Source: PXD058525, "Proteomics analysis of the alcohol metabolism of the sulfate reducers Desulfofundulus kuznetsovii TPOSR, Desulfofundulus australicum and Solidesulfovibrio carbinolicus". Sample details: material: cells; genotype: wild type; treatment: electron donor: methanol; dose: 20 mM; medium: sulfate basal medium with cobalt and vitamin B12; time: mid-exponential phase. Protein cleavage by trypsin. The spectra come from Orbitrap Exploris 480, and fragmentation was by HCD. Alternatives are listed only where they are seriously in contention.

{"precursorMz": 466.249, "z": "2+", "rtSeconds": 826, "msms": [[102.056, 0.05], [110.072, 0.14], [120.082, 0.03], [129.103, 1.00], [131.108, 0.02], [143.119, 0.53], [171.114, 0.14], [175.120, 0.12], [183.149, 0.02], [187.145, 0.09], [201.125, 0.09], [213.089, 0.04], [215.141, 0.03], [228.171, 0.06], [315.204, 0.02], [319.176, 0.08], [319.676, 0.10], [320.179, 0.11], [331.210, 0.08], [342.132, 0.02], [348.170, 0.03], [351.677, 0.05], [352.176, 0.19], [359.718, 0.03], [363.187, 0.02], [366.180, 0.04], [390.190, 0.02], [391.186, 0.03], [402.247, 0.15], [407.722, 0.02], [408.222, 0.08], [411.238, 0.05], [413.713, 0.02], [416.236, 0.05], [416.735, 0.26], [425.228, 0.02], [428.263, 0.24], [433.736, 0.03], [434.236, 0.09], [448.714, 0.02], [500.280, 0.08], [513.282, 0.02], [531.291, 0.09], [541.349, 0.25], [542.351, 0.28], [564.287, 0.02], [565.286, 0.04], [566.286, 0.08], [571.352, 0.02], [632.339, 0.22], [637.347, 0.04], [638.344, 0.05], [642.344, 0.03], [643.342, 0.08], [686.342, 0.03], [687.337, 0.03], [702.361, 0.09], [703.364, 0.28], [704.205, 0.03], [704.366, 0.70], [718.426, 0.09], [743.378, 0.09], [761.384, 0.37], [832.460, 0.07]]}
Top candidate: GIETEAGVR
Assignment confidence: 99%
Modified residues: none | Monoisotopic mass: 930.4771 Da | Matched intensity: 26% | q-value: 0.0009
Peak labels:
| m/z | ion |
|---|---|
| 102.06 | E immonium |
| 143.12 | a2 |
| 171.11 | b2 |
| 175.12 | y1 |
| 331.21 | y3 |
| 402.25 | y4 |
| 513.28 | y5-H2O |
| 531.29 | y5 |
| 632.34 | y6 |
| 743.38 | y7-H2O |
| 761.38 | y7 |